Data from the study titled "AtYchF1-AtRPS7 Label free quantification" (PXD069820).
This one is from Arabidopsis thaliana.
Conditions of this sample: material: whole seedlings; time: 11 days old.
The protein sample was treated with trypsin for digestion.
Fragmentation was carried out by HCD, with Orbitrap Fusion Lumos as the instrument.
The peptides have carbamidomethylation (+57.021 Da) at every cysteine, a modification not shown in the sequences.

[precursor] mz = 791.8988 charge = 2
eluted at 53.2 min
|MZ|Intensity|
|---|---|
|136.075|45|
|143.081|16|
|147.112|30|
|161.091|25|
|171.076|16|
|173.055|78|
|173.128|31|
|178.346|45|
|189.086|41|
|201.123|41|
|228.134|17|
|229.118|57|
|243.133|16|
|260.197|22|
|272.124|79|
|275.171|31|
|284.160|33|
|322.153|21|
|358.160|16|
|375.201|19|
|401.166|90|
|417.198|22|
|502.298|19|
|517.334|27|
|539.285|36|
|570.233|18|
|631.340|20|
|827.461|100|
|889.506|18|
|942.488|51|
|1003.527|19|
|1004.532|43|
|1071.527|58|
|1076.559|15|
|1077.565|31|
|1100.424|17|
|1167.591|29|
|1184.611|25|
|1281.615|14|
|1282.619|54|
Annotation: 136.075 imm. Y; 147.112 y1; 161.091 a2; 171.076 b2-H2O; 189.086 b2; 260.197 y2; 284.160 b3-H2O; 417.198 b4; 517.334 y5; 1003.527 y9; 1281.615 y11
Possible sequences:
1. STIDYDEEISAVLK - 99%
PTMs: none | Chemical formula: C69H111N15O27 | Theoretical neutral mass: 1581.7774 Da | Error: +3.6 ppm | Intensity explained: 21% | Cleavages seen: 7 of 13 | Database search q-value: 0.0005 | Cleavage: one end was not made by the enzyme | Order not shown by the fragments: S1-T2, D6-I9, S10-V12